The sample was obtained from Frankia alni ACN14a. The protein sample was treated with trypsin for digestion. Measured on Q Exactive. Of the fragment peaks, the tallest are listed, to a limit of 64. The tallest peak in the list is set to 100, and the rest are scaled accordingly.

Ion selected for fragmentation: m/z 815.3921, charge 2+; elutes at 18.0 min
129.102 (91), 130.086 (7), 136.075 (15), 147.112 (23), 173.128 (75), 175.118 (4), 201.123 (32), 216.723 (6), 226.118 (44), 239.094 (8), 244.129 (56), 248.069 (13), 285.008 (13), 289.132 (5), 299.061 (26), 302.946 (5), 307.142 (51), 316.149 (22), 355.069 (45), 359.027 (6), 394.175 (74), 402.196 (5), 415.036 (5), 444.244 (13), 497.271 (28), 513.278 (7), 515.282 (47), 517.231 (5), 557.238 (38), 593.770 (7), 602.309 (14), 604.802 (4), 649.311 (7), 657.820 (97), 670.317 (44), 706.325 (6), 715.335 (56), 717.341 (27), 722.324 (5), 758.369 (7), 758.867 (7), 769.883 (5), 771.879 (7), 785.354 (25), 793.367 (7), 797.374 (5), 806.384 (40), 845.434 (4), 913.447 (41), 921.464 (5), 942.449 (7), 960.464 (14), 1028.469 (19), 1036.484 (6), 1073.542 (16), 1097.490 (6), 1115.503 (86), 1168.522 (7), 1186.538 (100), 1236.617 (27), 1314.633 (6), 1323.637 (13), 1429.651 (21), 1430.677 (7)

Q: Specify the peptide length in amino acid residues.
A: Its length is 14 residues.

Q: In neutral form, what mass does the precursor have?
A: Subtract 1.00728 from the m/z and multiply the result by 2: 1628.770 Da.

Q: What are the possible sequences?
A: SLDKASDKDLYSC[Carbamidomethyl]K (almost certain)

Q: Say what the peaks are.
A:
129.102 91 y1-H2O
130.086 7 y1-NH3
136.075 15 imm(Y)
147.112 23 y1
173.128 75 a2
175.118 4 ?
201.123 32 b2
216.723 6 ?
226.118 44 ?
239.094 8 ?
244.129 56 int. DK
248.069 13 int. SC[Carbamidomethyl]
285.008 13 ?
289.132 5 y2-H2O
299.061 26 ?
302.946 5 ?
307.142 51 y2
316.149 22 b3
355.069 45 ?
359.027 6 ?
394.175 74 y3
402.196 5 int. DKAS
415.036 5 ?
444.244 13 b4
497.271 28 b5-H2O
513.278 7 ?
515.282 47 b5
517.231 5 ?
557.238 38 y4
593.770 7 y10++
602.309 14 b6
604.802 4 ?
649.311 7 y11-NH3++
657.820 97 y11++
670.317 44 y5
706.325 6 y12-H2O++
715.335 56 y12++
717.341 27 b7
722.324 5 ?
758.369 7 ?
758.867 7 ?
769.883 5 ?
771.879 7 y13++
785.354 25 y6
793.367 7 ?
797.374 5 ?
806.384 40 precursor-H2O++
845.434 4 b8
913.447 41 y7
921.464 5 ?
942.449 7 b9-H2O
960.464 14 b9
1028.469 19 y8
1036.484 6 ?
1073.542 16 b10
1097.490 6 y9-H2O
1115.503 86 y9
1168.522 7 y10-H2O
1186.538 100 y10
1236.617 27 b11
1314.633 6 y11
1323.637 13 b12
1429.651 21 y12
1430.677 7 ?